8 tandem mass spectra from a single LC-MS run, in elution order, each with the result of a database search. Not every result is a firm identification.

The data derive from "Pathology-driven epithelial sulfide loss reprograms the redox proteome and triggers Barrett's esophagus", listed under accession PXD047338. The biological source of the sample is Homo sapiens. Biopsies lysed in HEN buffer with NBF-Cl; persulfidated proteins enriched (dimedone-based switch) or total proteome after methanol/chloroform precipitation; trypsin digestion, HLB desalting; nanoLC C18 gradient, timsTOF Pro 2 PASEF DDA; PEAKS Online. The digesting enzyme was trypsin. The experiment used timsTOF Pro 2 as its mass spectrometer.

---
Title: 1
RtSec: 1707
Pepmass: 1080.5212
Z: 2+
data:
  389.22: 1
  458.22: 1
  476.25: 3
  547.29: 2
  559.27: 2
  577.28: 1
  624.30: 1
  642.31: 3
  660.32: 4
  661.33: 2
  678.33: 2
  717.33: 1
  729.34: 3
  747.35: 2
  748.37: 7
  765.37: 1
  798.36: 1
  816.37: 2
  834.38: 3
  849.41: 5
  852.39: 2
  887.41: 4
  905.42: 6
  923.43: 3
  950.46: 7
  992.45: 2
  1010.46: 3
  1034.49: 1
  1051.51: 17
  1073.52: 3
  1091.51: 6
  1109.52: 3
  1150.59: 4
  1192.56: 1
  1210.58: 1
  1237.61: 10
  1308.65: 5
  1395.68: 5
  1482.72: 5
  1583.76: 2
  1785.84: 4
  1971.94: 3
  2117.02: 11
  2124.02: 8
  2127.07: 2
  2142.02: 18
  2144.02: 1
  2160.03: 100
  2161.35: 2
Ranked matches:
#1 STSVTTTSSASVTTTSNASGR[+0.9840]R - 0.60
#2 STSVTTTSSASVTTTSNASGRR[+0.9840] - 0.25
These differ only in where the modification sits.
Protein match: Keratin, type I cytoskeletal 13 (KRT13, P13646)
Neutral mass: 2159.028 Da
Interpreted peaks (best match):
m/z 389.22: y3
m/z 476.25: y4
m/z 547.29: y5
m/z 661.33: y6
m/z 748.37: y7
m/z 849.41: y8
m/z 950.46: y9
m/z 1051.51: y10
m/z 1150.59: y11
m/z 1237.61: y12
m/z 1308.65: y13
m/z 1395.68: y14
m/z 1482.72: y15
m/z 1583.76: y16
m/z 1785.84: y18
m/z 1971.94: y20
m/z 577.28: b6
m/z 678.33: b7
m/z 765.37: b8
m/z 852.39: b9
m/z 923.43: b10
m/z 1010.46: b11
m/z 1109.52: b12
m/z 1210.58: b13
m/z 1034.49: y10-NH3
m/z 458.22: b5-H2O
m/z 559.27: b6-H2O
m/z 660.32: b7-H2O
m/z 747.35: b8-H2O
m/z 834.38: b9-H2O
m/z 905.42: b10-H2O
m/z 992.45: b11-H2O
m/z 1091.51: b12-H2O
m/z 1192.56: b13-H2O
m/z 2160.03: precursor

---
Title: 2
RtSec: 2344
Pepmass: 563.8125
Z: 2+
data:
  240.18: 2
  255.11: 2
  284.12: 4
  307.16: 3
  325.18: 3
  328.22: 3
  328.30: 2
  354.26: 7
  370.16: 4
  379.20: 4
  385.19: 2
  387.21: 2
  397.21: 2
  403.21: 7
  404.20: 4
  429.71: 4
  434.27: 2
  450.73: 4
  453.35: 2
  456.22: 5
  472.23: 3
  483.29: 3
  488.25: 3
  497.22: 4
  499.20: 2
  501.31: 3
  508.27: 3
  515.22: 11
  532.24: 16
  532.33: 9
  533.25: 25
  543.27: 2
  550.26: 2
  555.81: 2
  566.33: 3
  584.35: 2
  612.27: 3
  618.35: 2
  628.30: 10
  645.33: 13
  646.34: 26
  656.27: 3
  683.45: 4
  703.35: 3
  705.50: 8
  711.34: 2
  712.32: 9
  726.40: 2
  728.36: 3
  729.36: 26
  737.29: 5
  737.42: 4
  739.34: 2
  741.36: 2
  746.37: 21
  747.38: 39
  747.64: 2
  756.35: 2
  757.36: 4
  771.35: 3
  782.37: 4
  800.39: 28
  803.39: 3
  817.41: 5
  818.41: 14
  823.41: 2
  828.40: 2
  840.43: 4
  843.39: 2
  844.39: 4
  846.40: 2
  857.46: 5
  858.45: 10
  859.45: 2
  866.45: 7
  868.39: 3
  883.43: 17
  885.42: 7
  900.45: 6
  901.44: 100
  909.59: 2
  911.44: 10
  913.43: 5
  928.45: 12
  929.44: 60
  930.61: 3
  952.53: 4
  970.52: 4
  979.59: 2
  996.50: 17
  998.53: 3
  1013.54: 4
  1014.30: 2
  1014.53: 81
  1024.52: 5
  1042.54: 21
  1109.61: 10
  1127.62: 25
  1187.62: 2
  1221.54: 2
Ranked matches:
#1 ILT[-18.0106]ATIENNR - 0.40
#2 none of these - 0.60
Neutral mass: 1125.610 Da
Interpreted peaks:
m/z 403.21: y3
m/z 532.24: y4
m/z 645.33: y5
m/z 746.37: y6
m/z 817.41: y7
m/z 900.45: y8
m/z 450.73: y8(2+)
m/z 1013.54: y9
m/z 385.19: y3-H2O
m/z 515.22: y4-NH3
m/z 628.30: y5-NH3
m/z 728.36: y6-H2O
m/z 729.36: y6-NH3
m/z 800.39: y7-NH3
m/z 883.43: y8-NH3
m/z 996.50: y9-NH3

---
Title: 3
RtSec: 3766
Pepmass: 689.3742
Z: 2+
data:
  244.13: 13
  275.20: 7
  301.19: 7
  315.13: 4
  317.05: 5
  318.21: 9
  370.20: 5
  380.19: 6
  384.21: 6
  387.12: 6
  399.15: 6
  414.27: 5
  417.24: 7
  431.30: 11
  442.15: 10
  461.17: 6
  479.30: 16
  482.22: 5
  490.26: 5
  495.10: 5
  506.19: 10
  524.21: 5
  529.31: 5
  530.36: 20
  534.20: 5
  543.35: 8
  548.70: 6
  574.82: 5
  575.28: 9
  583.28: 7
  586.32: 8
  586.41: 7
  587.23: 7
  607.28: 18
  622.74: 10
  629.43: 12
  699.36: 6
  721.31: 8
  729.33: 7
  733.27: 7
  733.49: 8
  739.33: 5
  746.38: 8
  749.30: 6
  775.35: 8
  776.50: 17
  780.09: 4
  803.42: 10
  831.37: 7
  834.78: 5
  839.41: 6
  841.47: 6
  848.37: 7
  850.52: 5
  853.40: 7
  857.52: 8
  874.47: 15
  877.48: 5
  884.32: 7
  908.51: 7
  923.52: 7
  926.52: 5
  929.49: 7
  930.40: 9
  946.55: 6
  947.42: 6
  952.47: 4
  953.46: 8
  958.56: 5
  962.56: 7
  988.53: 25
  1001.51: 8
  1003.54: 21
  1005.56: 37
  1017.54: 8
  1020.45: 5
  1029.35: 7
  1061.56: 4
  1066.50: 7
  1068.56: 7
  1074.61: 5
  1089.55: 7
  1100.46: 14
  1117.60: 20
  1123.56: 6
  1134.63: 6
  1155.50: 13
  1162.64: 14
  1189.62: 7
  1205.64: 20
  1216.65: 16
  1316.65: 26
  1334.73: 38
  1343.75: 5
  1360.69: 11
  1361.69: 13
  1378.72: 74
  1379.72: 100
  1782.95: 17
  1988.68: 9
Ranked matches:
#1 TAAENDFVVLK[+43.0058]K - 0.75
#2 TAAENDFVVLKK[+43.0058] - 0.10
These differ only in where the modification sits.
Protein match: Keratin, type II cytoskeletal 4 (KRT4, P19013)
Neutral mass: 1376.734 Da
Interpreted peaks (best match):
m/z 318.21: y2
m/z 431.30: y3
m/z 530.36: y4
m/z 629.43: y5
m/z 776.50: y6
m/z 1005.56: y8
m/z 1134.63: y9
m/z 1205.64: y10
m/z 244.13: b3
m/z 749.30: b7
m/z 848.37: b8
m/z 947.42: b9
m/z 301.19: y2-NH3
m/z 414.27: y3-NH3
m/z 988.53: y8-NH3
m/z 1117.60: y9-NH3
m/z 831.37: b8-NH3
m/z 930.40: b9-NH3
m/z 721.31: a7

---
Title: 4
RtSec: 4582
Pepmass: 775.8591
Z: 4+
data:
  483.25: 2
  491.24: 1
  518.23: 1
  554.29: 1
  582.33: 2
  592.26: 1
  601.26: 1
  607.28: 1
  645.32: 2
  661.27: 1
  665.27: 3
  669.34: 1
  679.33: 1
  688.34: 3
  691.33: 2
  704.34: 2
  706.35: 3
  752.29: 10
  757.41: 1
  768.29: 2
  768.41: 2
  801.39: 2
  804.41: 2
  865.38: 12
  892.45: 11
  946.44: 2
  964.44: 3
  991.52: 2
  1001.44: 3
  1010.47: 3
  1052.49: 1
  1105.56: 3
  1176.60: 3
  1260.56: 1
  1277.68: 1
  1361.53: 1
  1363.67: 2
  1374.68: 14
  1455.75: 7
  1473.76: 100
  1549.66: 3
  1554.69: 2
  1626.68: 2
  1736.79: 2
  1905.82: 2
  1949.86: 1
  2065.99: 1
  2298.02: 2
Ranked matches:
#1 VLYDAELSQM[+31.9898]QTHVSDTSVVLSM[+15.9949]DNNR - 0.35
#2 none of these - 0.65
Neutral mass: 3099.407 Da
Interpreted peaks:
m/z 518.23: y4
m/z 665.27: y5
m/z 752.29: y6
m/z 865.38: y7
m/z 964.44: y8
m/z 491.24: b4
m/z 691.33: b6
m/z 804.41: b7
m/z 801.39: y7-CH4SO
m/z 946.44: y8-H2O

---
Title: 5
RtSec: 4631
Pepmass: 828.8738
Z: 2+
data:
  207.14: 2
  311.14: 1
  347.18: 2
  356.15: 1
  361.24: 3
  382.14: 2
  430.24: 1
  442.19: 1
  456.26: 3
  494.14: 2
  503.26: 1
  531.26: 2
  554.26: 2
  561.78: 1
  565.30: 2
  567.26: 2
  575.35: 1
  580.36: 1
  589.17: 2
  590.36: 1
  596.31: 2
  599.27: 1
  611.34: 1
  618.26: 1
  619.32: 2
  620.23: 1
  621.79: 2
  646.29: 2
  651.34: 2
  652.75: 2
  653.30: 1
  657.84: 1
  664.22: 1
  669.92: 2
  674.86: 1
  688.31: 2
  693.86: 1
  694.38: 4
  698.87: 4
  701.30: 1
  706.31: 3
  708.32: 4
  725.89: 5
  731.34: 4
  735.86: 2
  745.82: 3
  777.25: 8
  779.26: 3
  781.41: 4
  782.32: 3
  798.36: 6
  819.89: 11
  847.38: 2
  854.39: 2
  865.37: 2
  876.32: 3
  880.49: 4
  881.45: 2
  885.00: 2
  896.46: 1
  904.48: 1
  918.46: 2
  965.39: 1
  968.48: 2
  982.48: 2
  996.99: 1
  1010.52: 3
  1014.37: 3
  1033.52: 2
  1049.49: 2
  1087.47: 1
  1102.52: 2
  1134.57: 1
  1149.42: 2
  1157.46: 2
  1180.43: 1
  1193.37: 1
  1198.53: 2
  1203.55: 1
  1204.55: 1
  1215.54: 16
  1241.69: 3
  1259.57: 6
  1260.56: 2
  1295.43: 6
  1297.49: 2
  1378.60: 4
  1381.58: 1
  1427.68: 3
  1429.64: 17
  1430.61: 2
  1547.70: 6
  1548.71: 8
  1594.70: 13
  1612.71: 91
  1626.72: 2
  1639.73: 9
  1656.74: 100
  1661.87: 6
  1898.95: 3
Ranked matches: unknown
Neutral mass: 1655.733 Da

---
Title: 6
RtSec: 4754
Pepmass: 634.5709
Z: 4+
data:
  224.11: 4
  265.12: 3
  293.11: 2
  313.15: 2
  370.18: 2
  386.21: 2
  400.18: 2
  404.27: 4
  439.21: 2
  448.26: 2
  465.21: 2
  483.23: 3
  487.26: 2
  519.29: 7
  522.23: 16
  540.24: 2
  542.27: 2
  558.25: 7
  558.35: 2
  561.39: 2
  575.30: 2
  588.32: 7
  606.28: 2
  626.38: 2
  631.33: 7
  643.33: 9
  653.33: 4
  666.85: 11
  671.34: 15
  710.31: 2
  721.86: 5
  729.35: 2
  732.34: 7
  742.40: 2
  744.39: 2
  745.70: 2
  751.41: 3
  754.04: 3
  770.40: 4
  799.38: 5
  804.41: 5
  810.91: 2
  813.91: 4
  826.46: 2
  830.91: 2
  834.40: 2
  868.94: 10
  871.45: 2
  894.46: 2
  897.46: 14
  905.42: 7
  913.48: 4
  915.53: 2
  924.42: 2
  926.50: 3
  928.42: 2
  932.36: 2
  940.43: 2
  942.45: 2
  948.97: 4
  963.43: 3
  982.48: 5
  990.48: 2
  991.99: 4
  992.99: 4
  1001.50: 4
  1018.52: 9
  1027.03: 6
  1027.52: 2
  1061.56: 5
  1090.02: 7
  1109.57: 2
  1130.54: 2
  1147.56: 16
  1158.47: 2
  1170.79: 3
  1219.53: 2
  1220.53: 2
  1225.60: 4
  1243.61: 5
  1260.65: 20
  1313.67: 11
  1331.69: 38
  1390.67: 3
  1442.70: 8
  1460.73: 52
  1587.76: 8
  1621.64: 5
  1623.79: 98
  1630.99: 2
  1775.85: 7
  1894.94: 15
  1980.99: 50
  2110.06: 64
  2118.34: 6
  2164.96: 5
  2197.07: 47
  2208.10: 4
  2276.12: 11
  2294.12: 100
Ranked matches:
#1 AAVPSGASTGIYEALELRDN[+0.9840]DKTR - 0.90
Calculated mass: 2534.2613 Da
Protein match: Alpha-enolase (ENO1, P06733)
Neutral mass: 2534.254 Da
Order taken from the database: A1-V3, A7-S8, L17-N20, D21-K22, T23-R24
Interpreted peaks:
m/z 519.29: y4
m/z 1018.52: y8
m/z 1147.56: y9
m/z 1260.65: y10
m/z 1331.69: y11
m/z 1460.73: y12
m/z 1623.79: y13
m/z 868.94: y14(2+)
m/z 897.46: y15(2+)
m/z 1894.94: y16
m/z 1027.03: y18(2+)
m/z 2110.06: y19
m/z 2197.07: y20
m/z 2294.12: y21
m/z 799.38: b10
m/z 1130.54: b22(2+)
m/z 754.04: b22(3+)
m/z 1001.50: y8-NH3
m/z 1243.61: y10-NH3
m/z 1313.67: y11-H2O
m/z 1442.70: y12-H2O
m/z 721.86: y12-H2O(2+)
m/z 982.48: y17-H2O(2+)
m/z 1090.02: y20-H2O(2+)
m/z 2276.12: y21-H2O
m/z 894.46: b11-H2O
m/z 265.12: YE-CO internal
m/z 293.11: YE internal
m/z 313.15: PSGA internal
m/z 400.18: PSGAS internal

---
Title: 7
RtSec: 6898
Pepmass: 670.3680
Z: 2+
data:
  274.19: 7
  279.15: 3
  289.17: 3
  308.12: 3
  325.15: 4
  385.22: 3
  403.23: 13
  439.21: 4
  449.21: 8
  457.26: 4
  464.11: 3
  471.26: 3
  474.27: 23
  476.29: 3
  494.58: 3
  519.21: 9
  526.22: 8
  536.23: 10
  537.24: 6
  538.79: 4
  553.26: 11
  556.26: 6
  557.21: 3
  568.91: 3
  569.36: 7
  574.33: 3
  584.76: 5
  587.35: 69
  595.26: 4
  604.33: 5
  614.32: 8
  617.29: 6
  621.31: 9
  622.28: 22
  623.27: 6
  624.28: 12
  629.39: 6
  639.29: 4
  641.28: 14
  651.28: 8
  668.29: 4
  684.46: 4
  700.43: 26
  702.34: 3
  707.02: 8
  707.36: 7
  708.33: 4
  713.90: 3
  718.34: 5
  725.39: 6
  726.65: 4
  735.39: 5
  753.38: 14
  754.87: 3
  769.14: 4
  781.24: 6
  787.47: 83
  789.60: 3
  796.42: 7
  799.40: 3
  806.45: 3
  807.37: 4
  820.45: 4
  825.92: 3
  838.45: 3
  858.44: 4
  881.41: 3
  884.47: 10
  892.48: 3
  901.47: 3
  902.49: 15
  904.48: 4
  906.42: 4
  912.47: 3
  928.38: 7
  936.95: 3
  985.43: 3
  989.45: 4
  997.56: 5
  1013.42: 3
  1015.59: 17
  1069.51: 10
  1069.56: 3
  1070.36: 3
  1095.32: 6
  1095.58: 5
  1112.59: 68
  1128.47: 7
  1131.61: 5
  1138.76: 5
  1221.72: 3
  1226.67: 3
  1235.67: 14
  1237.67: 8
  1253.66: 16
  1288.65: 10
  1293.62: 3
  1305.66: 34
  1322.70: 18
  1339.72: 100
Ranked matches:
#1 NLD[-18.0106]LDSIIAEVR - 0.85
#2 none of these - 0.15
Calculated mass: 1338.7143 Da
Neutral mass: 1338.721 Da
Order taken from the database: N1-L2, V11-R12
Interpreted peaks:
m/z 274.19: y2
m/z 403.23: y3
m/z 474.27: y4
m/z 587.35: y5
m/z 700.43: y6
m/z 787.47: y7
m/z 902.49: y8
m/z 1112.59: y10
m/z 325.15: b3
m/z 553.26: b5
m/z 753.38: b7
m/z 385.22: y3-H2O
m/z 884.47: y8-H2O
m/z 997.56: y9-H2O
m/z 604.33: y11-H2O(2+)
m/z 308.12: b3-NH3
m/z 536.23: b5-NH3
m/z 622.28: b6-H2O
m/z 623.27: b6-NH3
m/z 725.39: a7
m/z 1339.72: precursor

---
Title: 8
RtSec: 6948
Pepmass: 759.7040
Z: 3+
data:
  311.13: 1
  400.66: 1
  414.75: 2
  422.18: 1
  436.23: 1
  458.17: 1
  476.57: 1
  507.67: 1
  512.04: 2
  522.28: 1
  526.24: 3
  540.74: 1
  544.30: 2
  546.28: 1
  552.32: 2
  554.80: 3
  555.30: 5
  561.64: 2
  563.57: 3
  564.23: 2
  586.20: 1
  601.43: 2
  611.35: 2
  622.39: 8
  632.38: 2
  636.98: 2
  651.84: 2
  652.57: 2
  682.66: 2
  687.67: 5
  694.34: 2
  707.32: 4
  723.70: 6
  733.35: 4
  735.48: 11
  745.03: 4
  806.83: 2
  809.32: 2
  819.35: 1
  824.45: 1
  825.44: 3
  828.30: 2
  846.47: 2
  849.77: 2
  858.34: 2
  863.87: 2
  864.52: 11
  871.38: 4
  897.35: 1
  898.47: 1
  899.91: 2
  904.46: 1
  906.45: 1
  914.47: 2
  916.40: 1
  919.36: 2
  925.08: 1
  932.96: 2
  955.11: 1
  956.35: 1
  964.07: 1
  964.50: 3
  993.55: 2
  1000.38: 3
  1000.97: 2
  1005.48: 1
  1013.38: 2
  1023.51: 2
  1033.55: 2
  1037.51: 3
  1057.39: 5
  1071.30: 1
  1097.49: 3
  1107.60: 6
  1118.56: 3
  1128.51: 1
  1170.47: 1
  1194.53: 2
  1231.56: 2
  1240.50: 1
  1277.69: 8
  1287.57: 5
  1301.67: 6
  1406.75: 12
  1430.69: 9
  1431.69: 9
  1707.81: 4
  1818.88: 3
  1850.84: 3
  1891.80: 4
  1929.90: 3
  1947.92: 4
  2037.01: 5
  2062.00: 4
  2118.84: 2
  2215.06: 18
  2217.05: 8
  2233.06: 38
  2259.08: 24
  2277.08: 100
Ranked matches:
#1 TDLEM[+15.9949]QIEGLNEELAYLKK plus an aluminium ion in place of three protons (+23.958 Da), site not determined - 0.90
Protein match: Keratin, type I cytoskeletal 15 (KRT15, P19012)
Neutral mass: 2276.090 Da
Interpreted peaks:
m/z 622.39: y5
m/z 735.48: y6
m/z 864.52: y7
m/z 993.55: y8
m/z 1107.60: y9
m/z 1277.69: y11
m/z 1430.69: y12
m/z 1818.88: y15
m/z 1947.92: y16
m/z 687.67: y17(3+)
m/z 1000.38: b8
m/z 1057.39: b9
m/z 1170.47: b10
m/z 1929.90: y16-H2O
m/z 2277.08: precursor
m/z 1431.69: y12+i